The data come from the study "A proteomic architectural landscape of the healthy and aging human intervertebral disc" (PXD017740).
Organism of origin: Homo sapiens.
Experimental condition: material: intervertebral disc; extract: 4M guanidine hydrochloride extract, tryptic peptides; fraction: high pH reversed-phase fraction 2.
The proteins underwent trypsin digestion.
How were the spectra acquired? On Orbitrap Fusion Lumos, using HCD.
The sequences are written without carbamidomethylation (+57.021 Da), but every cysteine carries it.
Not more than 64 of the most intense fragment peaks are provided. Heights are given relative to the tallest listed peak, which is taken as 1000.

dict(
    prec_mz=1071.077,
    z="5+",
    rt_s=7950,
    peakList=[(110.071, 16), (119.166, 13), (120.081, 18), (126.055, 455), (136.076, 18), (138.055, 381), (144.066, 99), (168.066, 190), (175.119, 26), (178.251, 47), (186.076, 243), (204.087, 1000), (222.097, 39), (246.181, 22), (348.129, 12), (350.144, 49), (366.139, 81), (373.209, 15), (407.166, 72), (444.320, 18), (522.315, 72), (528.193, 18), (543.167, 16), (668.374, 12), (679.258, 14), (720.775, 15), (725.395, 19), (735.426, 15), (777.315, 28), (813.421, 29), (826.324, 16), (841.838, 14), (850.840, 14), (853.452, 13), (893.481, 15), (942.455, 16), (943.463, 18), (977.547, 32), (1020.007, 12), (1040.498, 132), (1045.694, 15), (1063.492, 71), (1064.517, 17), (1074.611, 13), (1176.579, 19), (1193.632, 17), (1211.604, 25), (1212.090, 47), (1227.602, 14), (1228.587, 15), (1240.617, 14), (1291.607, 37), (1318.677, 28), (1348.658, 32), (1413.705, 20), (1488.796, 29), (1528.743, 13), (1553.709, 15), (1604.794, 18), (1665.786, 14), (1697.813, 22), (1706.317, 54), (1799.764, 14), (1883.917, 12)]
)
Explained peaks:
HexNAc 204.09
HexNAc fragment 138.06
HexNAc-H2O 186.08
HexNAc-2H2O 168.07
HexNAc fragment 144.07
HexHexNAc 366.14
y4 522.32
Y1²⁺ 1706.32
y22²⁺ 1291.61
y8 977.55
y1 175.12
y21²⁺ 1211.60
y12 1413.71
imm F 120.08
Hex2HexNAc 528.19
Y0²⁺ 1604.79
imm H 110.07
y16²⁺ 942.46
y6 735.43
y14 1665.79
y13 1528.74
y16 1883.92
Sequence: INGTQICPNDLVAFHDFSSDLENVPHLR carrying about 2143 Da of N-glycan of unsettled composition
Est. probability: 90%
Measured neutral mass: 5350.349 Da